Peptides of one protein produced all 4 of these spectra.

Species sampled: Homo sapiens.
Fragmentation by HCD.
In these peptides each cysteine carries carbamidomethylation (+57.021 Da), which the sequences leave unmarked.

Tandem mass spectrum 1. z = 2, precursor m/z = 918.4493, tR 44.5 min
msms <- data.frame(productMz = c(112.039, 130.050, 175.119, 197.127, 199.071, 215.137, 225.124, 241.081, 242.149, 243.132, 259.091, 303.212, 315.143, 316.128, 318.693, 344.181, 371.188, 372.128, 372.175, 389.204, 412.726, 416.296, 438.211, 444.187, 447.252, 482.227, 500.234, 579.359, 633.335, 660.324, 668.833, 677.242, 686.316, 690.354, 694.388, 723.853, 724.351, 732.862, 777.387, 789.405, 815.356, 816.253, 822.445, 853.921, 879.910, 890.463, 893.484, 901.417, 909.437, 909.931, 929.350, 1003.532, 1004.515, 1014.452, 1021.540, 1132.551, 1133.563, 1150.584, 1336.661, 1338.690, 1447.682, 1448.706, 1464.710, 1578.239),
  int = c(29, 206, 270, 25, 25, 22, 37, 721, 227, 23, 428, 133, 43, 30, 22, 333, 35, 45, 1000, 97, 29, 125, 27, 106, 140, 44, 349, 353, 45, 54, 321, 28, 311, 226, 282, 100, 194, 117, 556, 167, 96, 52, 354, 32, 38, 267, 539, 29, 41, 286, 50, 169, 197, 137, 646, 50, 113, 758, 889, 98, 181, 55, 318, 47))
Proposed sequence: [+42.0106]-SELQWEQAQDYLKR [firm]
Identified fragments:
  175.119 y1
  303.212 y2
  416.296 y3
  579.359 y4
  694.388 y5
  822.445 y6
  893.484 y7
  1021.540 y8
  1150.584 y9
  1336.661 y10
  668.833 y10²⁺
  1464.710 y11
  732.862 y11²⁺
  789.405 y12²⁺
  853.921 y13²⁺
  130.050 b1
  259.091 b2
  372.175 b3
  500.234 b4
  686.316 b5
  815.356 b6
  1014.452 b8
  1003.532 y8-H2O
  1004.515 y8-NH3
  1133.563 y9-NH3
  660.324 y10-NH3²⁺
  1447.682 y11-NH3
  723.853 y11-H2O²⁺
  724.351 y11-NH3²⁺
  241.081 b2-H2O
  482.227 b4-H2O
  344.181 a3
  909.437 precursor-H2O²⁺
  909.931 precursor-NH3²⁺
  215.137 EL-CO internal
  225.124 EL-H2O internal
  242.149 LQ internal
  243.132 EL internal
  315.143 QW internal
  316.128 WE internal
  444.187 QWE internal

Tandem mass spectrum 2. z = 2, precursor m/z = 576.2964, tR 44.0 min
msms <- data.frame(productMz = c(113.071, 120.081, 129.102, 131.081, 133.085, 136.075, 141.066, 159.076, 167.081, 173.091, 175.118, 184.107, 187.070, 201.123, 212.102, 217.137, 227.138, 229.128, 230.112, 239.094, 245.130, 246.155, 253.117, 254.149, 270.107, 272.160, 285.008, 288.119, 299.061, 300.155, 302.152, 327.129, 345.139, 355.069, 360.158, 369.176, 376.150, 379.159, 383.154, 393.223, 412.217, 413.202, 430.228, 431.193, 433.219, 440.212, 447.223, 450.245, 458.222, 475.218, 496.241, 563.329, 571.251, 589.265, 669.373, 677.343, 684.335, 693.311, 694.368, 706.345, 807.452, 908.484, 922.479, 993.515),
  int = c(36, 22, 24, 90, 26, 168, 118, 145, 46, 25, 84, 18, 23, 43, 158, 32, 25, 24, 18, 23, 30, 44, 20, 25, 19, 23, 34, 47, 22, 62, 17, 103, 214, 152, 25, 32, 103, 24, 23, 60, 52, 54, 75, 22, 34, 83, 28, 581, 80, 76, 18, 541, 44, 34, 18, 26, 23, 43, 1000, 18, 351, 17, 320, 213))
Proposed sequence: GTADIMIGFAR [firm]
Identified fragments:
  175.118 y1
  246.155 y2
  393.223 y3
  450.245 y4
  563.329 y5
  694.368 y6
  807.452 y7
  922.479 y8
  993.515 y9
  159.076 b2
  230.112 b3
  345.139 b4
  458.222 b5
  589.265 b6
  229.128 y2-NH3
  433.219 y4-NH3
  677.343 y6-NH3
  141.066 b2-H2O
  212.102 b3-H2O
  327.129 b4-H2O
  440.212 b5-H2O
  571.251 b6-H2O
  684.335 b7-H2O
  131.081 a2
  430.228 a5
  173.091 TA internal
  187.070 AD internal
  217.137 IM-CO internal
  245.130 IM internal
  270.107 TAD-H2O internal
  288.119 TAD internal
  300.155 ADI internal
  302.152 MIG internal
  360.158 DIM internal
  431.193 ADIM internal
  120.081 imm. F

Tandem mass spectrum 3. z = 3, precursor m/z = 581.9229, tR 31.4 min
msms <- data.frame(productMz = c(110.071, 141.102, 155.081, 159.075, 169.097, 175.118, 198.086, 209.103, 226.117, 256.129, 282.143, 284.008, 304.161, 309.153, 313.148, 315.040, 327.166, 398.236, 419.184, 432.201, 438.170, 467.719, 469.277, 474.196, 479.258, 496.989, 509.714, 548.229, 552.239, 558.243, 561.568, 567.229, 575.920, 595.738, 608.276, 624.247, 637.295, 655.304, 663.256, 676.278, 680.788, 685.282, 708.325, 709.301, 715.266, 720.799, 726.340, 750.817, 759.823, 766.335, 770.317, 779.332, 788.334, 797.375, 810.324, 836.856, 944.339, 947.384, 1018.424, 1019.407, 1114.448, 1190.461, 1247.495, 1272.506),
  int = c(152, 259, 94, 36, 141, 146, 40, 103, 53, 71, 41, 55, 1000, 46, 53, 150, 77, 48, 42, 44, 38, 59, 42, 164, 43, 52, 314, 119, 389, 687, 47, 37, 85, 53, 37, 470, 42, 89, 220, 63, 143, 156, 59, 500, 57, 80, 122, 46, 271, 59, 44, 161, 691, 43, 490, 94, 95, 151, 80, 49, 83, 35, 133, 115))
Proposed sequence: APGTGLGGDAHFDEDER [firm]
Identified fragments:
  175.118 y1
  304.161 y2
  419.184 y3
  548.229 y4
  663.256 y5
  810.324 y6
  947.384 y7
  474.196 y7²⁺
  1018.424 y8
  509.714 y8²⁺
  567.229 y9²⁺
  1190.461 y10
  595.738 y10²⁺
  1247.495 y11
  624.247 y11²⁺
  680.788 y12²⁺
  709.301 y13²⁺
  759.823 y14²⁺
  788.334 y15²⁺
  836.856 y16²⁺
  558.243 y16³⁺
  169.097 b2
  226.117 b3
  327.166 b4
  726.340 b9
  797.375 b10
  467.719 b11²⁺
  720.799 b15²⁺
  750.817 y14-H2O²⁺
  779.332 y15-H2O²⁺
  309.153 b4-H2O
  479.258 b6-H2O
  708.325 b9-H2O
  141.102 a2
  575.920 precursor-H2O³⁺
  155.081 PG internal
  159.075 GT internal
  209.103 AH internal
  256.129 PGT internal
  313.148 PGTG internal
  110.071 imm. H

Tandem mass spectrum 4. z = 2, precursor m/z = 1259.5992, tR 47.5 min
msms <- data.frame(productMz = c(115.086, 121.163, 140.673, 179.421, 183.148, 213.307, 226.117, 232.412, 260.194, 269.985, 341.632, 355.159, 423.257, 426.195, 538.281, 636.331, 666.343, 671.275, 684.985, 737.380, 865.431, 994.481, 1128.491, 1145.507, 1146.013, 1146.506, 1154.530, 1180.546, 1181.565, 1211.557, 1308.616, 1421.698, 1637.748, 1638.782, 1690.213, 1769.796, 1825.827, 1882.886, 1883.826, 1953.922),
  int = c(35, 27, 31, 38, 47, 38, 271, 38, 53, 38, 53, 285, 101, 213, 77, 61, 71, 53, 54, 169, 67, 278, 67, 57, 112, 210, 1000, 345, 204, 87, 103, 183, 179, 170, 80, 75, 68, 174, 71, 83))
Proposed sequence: PLPQEAGGMSELQWEQAQDYLK [firm]
Identified fragments:
  260.194 y2
  423.257 y3
  538.281 y4
  666.343 y5
  737.380 y6
  865.431 y7
  994.481 y8
  1180.546 y9
  1308.616 y10
  1421.698 y11
  1637.748 y13
  1825.827 y15
  1882.886 y16
  1953.922 y17
  1154.530 y20²⁺
  636.331 b6
  1145.507 y20-H2O²⁺
  1146.013 y20-NH3²⁺
  183.148 a2
  226.117 PQ internal
  355.159 PQE internal
  426.195 PQEA internal
  1146.506 y20-NH3²⁺ iso1

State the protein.
Matrilysin (MMP7, P09237).

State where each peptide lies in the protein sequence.
PLPQEAGGMSELQWEQAQDYLK (19-40), SELQWEQAQDYLKR (28-41), GTADIMIGFAR (150-160), APGTGLGGDAHFDEDER (181-197).

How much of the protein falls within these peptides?
covered=51; length=267 residues; coverage=19%